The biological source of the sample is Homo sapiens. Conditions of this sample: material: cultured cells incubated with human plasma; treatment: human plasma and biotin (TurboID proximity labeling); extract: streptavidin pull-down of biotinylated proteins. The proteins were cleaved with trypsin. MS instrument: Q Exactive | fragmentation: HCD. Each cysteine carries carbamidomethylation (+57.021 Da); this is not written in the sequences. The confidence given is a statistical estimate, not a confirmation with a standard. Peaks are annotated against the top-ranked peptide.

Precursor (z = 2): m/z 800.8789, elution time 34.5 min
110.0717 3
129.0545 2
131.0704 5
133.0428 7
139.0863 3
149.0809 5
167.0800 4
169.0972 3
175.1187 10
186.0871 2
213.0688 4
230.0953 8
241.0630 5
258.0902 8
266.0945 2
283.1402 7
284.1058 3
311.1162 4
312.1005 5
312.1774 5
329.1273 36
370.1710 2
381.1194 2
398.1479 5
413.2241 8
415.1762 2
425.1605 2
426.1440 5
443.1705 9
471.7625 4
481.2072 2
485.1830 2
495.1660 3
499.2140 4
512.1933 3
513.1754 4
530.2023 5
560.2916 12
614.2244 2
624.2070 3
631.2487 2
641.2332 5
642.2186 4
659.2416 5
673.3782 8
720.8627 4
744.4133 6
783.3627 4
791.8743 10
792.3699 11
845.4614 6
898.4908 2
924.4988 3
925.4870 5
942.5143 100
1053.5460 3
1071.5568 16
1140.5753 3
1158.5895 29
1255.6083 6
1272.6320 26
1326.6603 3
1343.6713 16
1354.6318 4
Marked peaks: 175.1187: y1 | 312.1774: y2 | 413.2241: y3 | 560.2916: y4 | 673.3782: y5 | 744.4133: y6 | 845.4614: y7 | 942.5143: y8 | 471.7625: y8^2+ | 1071.5568: y9 | 1158.5895: y10 | 1272.6320: y11 | 1343.6713: y12 | 720.8627: y13^2+ | 258.0902: b2 | 329.1273: b3 | 443.1705: b4 | 530.2023: b5 | 659.2416: b6 | 924.4988: y8-18 | 925.4870: y8-17 | 1053.5460: y9-18 | 1140.5753: y10-18 | 1255.6083: y11-17 | 311.1162: b3-18 | 425.1605: b4-18 | 426.1440: b4-17 | 512.1933: b5-18 | 513.1754: b5-17 | 641.2332: b6-18 | 642.2186: b6-17 | 133.0428: a1 | 230.0953: a2 | 415.1762: a4 | 631.2487: a6 | 791.8743: parent-18^2+ | 792.3699: parent-17^2+ | 169.0972: int(PA) | 186.0871: int(AN) | 283.1402: int(PAN) | 370.1710: int(PANS) | 499.2140: int(PANSE) | 110.0717: imm(H)
Top candidate: CPANSEPTALFTHR
Estimated confidence: 0.99
Modified residues: only the fixed ones | Molecular formula: C68H105N21O22S | Monoisotopic mass: 1599.7464 Da | Precursor error: -2.0 ppm | Intensity explained: 85% | Bond coverage: 13 of 13 | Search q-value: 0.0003 | Source protein: Stabilin-2 (STAB2, Q8WWQ8) | Position in protein: 688-701 | Protein's organism: Homo sapiens | Order not shown by the fragments: none